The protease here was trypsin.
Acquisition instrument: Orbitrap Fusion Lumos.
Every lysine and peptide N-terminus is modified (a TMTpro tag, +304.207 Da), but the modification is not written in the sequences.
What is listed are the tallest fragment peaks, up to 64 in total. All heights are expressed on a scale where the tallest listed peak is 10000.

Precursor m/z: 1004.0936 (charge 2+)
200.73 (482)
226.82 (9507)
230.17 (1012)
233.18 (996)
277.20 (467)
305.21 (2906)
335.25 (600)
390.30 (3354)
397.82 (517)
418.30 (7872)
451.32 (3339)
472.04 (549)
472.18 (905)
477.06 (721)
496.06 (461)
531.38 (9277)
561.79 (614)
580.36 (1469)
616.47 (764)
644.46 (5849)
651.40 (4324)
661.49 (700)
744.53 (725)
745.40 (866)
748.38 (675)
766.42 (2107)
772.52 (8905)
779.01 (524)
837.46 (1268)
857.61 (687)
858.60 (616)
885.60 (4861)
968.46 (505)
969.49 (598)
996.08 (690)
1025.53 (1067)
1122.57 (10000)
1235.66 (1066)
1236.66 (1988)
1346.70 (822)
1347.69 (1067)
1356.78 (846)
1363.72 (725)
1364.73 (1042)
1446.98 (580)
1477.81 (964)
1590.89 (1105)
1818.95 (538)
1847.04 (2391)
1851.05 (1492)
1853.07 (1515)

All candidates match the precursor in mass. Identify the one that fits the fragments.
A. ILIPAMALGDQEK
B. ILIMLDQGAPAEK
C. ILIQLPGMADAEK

ILIQLPGMADAEK, option C.

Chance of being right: 0.99
Interpreted peaks: 451.32 (y1); 580.36 (y2); 651.40 (y3); 766.42 (y4); 837.46 (y5); 1025.53 (y7); 1122.57 (y8); 561.79 (y8++); 1235.66 (y9); 1363.72 (y10); 418.30 (b1); 531.38 (b2); 644.46 (b3); 772.52 (b4); 885.60 (b5); 1356.78 (b10); 390.30 (a1); 616.47 (a3); 744.53 (a4); 857.61 (a5); 472.18 (int PGMAD); 305.21 (intact tag); 1364.73 (y10 isotope)